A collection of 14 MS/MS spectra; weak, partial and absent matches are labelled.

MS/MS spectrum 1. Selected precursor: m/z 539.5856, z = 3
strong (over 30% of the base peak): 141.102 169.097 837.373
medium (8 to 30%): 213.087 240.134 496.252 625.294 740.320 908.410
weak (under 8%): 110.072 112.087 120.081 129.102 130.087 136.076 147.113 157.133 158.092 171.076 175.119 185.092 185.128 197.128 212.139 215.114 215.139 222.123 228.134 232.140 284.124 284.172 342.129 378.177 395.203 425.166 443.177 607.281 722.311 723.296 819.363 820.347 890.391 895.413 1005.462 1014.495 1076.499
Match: EILNADAC(cam)TVDMHK
Confidence in the match: 60%
Other contenders: other (40%)
Peaks accounted for:
ion	m/z
imm H	110.072
y1-H2O	129.102
y1-NH3	130.087
y1	147.113
a2	215.139
y2	284.172
y7	890.391

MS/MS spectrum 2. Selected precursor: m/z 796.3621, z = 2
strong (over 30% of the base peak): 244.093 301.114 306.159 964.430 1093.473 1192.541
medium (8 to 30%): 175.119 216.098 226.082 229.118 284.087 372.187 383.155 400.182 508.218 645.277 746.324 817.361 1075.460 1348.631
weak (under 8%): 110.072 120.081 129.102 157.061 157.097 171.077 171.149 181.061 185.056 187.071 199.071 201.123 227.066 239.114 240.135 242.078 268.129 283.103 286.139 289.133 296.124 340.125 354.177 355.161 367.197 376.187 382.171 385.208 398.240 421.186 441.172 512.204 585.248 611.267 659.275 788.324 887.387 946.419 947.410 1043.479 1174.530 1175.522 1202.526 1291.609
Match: NEGVVEFATHSDMR
Confidence in the match: 99%
Other contenders: none
Explained intensity: 92%
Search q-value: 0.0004
Peaks accounted for:
ion	m/z
imm H	110.072
imm F	120.081
internal GV-CO	129.102
internal GV	157.097
y1	175.119
internal EG	187.071
internal VE-CO	201.123
a2	216.098
b2-H2O	226.082
b2-NH3	227.066
internal VE	229.118
internal TH	239.114
b2	244.093
internal EGV-H2O	268.129
b3-H2O	283.103
b3-NH3	284.087
internal EGV	286.139
y2-NH3	289.133
b3	301.114
y2	306.159
internal HSD	340.125
a4	372.187
internal VEF	376.187
b4-H2O	382.171
b4-NH3	383.155
internal EGVV	385.208
b4	400.182
y3	421.186
internal THSD	441.172
y4	508.218
b6-NH3	611.267
y5	645.277
y6	746.324
y7	817.361
y8-H2O	946.419
y8-NH3	947.410
y8	964.430
y9-H2O	1075.460
y9	1093.473
y10-H2O	1174.530
y10-NH3	1175.522
y10	1192.541
y11	1291.609
y12	1348.631

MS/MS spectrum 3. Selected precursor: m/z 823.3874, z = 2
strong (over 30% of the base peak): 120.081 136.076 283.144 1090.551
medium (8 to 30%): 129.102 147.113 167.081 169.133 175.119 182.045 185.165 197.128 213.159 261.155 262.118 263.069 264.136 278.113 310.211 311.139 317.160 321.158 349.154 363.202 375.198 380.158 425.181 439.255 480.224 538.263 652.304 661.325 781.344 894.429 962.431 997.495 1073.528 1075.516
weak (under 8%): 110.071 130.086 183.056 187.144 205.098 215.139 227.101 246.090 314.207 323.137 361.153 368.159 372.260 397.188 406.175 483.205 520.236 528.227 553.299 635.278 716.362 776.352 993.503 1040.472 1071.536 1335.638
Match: YFGGMPVLENYNNK
Confidence in the match: 99%
Other contenders: none
Explained intensity: 66%
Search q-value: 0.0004
From protein: 39S ribosomal protein L37, mitochondrial (LOC113504867, A0A7E5WS78)
Peaks accounted for:
ion	m/z
imm F	120.081
y1-H2O	129.102
y1-NH3	130.086
imm Y	136.076
y1	147.113
internal PV-CO	169.133
internal VL-CO	185.165
internal PV	197.128
internal FG	205.098
internal VL	213.159
internal GGM	246.090
y2	261.155
internal FGG	262.118
internal NY	278.113
a2	283.144
internal PVL	310.211
b2	311.139
b3	368.159
y3	375.198
a4	397.188
b4	425.181
internal PVLE	439.255
internal LENY	520.236
y4	538.263
internal PVLEN	553.299
y5-NH3	635.278
y5	652.304
internal PVLENY	716.362
y6	781.344
y7	894.429
y8	993.503
y9-NH3	1073.528
y9	1090.551
y12	1335.638

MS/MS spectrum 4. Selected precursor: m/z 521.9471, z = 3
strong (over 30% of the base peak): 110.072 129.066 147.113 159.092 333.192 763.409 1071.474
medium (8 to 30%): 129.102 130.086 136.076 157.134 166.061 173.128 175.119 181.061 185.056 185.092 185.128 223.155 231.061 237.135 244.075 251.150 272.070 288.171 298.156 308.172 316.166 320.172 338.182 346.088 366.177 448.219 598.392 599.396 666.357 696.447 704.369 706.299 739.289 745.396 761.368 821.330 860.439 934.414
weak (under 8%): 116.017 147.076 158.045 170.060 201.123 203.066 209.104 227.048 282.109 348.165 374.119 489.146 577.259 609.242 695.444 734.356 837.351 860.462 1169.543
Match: IGHPLDAPPSYLQR
Confidence in the match: 90%
Other contenders: none
Explained intensity: 18%
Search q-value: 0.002
From protein: Polycomb protein Sfmbt isoform X1 (LOC118265414, A0A2H1VKT3)
Peaks accounted for:
ion	m/z
imm H	110.072
imm Y	136.076
y1	175.119
b3	308.172
y5	666.357
b7	704.369
y6-H2O	745.396
y6	763.409
y7	860.462

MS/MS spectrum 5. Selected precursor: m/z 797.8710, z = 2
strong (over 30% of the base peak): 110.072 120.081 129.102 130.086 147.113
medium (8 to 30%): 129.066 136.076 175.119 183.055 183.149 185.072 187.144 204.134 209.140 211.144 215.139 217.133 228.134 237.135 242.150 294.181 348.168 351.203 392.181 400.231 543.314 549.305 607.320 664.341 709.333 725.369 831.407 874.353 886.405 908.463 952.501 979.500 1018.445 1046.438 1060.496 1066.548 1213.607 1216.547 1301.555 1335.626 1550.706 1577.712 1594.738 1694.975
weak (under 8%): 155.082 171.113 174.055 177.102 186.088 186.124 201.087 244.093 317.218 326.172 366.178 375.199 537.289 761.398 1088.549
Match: not identified

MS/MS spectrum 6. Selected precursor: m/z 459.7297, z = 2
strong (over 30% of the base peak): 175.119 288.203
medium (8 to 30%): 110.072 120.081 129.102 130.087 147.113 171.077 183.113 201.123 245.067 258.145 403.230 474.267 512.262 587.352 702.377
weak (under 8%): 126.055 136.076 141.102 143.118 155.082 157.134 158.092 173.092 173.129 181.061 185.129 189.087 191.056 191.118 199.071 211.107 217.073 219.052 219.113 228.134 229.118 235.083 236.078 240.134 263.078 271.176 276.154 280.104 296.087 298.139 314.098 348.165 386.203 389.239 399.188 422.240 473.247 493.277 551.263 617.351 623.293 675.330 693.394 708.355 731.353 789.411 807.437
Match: ESDLADLR
Confidence in the match: 99%
Other contenders: none
Explained intensity: 47%
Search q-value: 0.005
Peaks accounted for:
ion	m/z
internal LA-CO	157.134
y1-NH3	158.092
y1	175.119
internal LA	185.129
a2	189.087
b2-H2O	199.071
internal DL-CO	201.123
internal DL	229.118
y2-NH3	271.176
y2	288.203
b3-H2O	314.098
y3-NH3	386.203
y3	403.230
y4	474.267
y5	587.352
y6	702.377
y7	789.411

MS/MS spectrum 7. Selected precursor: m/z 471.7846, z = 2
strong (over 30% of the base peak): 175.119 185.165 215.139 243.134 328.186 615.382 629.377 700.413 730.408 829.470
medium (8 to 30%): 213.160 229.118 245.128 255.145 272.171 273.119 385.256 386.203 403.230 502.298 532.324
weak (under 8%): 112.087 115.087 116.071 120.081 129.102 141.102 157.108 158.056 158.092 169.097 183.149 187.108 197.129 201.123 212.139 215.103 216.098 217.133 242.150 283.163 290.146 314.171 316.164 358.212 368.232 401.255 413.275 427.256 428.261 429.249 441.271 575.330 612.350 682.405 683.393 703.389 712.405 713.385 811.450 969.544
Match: IVDLIQNK
Confidence in the match: 40%
Other contenders: IVDILQNK (40%); other (20%)
These differ only by I and L, which have the same mass.
Peaks accounted for under the best match:
ion	m/z
y1-H2O	129.102
a2	185.165
internal VD-CO	187.108
internal DL-CO	201.123
b2	213.160
internal VD	215.103
internal DL	229.118
internal IQ	242.150
b3	328.186
a4	413.275
b4	441.271
y4	502.298
y5	615.382
y6-H2O	712.405
y6-NH3	713.385
y6	730.408
y7	829.470

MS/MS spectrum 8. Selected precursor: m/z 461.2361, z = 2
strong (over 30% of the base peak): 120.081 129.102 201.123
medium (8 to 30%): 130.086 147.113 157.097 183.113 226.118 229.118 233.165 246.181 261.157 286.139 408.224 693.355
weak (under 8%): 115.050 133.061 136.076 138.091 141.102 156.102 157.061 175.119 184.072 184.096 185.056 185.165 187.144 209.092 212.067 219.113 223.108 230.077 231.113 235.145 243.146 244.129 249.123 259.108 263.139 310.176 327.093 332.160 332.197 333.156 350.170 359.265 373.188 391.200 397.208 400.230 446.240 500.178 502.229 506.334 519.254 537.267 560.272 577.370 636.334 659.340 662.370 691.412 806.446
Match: DLGVEFNK
Confidence in the match: 99%
Other contenders: none
Explained intensity: 64%
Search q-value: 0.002
Peaks accounted for:
ion	m/z
imm F	120.081
y1-H2O	129.102
y1-NH3	130.086
y1	147.113
internal GV	157.097
a2	201.123
b2	229.118
y2-H2O	243.146
y2-NH3	244.129
y2	261.157
b3	286.139
y3-NH3	391.200
y3	408.224
y4-H2O	519.254
y4	537.267
y5	636.334
y6	693.355
y7	806.446

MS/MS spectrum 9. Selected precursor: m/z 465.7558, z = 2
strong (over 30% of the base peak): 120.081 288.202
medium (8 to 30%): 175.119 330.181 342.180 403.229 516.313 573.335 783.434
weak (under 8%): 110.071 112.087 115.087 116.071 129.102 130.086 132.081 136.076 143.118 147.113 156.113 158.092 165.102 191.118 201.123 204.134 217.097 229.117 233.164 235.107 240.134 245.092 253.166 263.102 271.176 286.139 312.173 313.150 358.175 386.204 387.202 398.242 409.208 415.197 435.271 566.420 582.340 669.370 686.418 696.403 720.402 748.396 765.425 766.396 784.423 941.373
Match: unidentified

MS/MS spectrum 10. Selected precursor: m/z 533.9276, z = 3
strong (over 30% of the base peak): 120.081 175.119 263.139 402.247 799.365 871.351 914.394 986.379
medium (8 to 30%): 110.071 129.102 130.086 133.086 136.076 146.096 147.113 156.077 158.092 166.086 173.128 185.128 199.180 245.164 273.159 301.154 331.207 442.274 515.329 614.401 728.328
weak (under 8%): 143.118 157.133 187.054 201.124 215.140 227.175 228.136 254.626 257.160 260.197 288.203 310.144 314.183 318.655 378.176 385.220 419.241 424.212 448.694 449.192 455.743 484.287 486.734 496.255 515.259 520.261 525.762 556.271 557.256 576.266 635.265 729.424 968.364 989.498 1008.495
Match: no confident match

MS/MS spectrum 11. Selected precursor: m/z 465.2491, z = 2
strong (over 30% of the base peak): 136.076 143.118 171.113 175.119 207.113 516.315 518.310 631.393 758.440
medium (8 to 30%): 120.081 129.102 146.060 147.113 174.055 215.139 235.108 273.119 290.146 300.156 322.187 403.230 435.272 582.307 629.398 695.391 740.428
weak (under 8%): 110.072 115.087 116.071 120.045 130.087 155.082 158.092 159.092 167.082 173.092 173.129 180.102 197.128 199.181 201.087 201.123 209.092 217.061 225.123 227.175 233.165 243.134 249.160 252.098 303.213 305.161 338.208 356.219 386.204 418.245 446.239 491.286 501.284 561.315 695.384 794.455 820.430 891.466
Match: AYLM(ox)LFR
Confidence in the match: 90%
Other contenders: none
Explained intensity: 44%
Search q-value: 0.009
Peaks accounted for:
ion	m/z
imm F	120.081
imm Y	136.076
y1-NH3	158.092
y1	175.119
a2	207.113
b2	235.108
y2-NH3	305.161
y2	322.187
y3-NH3	418.245
y3	435.272
y4-CH4SO	518.310
y4	582.307
y5-CH4SO	631.393
y5	695.391
y6-CH4SO	794.455

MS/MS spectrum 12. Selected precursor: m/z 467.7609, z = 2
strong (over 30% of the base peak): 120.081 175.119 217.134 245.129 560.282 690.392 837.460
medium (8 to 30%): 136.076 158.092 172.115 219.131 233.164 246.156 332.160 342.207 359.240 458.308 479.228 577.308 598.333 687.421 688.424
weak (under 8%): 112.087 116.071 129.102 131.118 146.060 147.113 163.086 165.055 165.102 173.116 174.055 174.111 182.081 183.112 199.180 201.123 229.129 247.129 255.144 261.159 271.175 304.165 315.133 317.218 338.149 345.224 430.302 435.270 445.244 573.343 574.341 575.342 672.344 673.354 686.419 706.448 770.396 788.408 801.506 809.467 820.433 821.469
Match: unassigned

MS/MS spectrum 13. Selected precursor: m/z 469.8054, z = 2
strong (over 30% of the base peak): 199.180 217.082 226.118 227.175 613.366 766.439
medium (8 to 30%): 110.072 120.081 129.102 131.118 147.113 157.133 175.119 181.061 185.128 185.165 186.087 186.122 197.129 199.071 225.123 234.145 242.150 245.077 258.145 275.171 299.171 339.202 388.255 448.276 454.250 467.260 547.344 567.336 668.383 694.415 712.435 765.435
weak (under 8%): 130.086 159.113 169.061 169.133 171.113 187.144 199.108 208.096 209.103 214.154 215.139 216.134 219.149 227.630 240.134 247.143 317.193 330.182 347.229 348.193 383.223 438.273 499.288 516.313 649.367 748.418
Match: LIVPQIQK
Confidence in the match: 98%
Other contenders: none
Explained intensity: 37%
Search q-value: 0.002
Peaks accounted for:
ion	m/z
y1-H2O	129.102
y1-NH3	130.086
y1	147.113
a2	199.180
b2	227.175
y2-NH3	258.145
y2	275.171
internal PQI	339.202
y3	388.255
internal IVPQ	438.273
internal PQIQ	467.260
y4-NH3	499.288
y4	516.313
y5	613.366
y6	712.435

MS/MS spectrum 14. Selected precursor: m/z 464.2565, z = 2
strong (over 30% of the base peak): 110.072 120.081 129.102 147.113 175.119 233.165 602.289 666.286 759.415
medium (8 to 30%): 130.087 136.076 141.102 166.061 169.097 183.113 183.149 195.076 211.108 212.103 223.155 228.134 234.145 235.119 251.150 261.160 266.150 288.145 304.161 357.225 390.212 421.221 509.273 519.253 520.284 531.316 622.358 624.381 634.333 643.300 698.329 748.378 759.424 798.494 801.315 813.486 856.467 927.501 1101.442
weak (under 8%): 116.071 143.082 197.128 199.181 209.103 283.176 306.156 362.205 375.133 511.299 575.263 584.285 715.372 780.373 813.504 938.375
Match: APHLFSQK
Confidence in the match: 95%
Other contenders: none
Explained intensity: 40%
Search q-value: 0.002
Peaks accounted for:
ion	m/z
imm H	110.072
imm F	120.081
y1-H2O	129.102
y1-NH3	130.087
a2	141.102
y1	147.113
b2	169.097
b3-H2O	288.145
b3	306.156
y3	362.205
y4	509.273
y5	622.358
y6	759.415
y7	856.467
precursor	927.501

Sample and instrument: The study's record names Spodoptera frugiperda and Trichoplusia ni. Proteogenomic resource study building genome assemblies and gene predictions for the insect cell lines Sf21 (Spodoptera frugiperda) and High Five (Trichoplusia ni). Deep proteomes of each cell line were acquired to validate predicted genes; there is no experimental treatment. The peptides result from digestion with trypsin. Where isotope peaks gave a fragment's charge, it was converted to its singly charged m/z.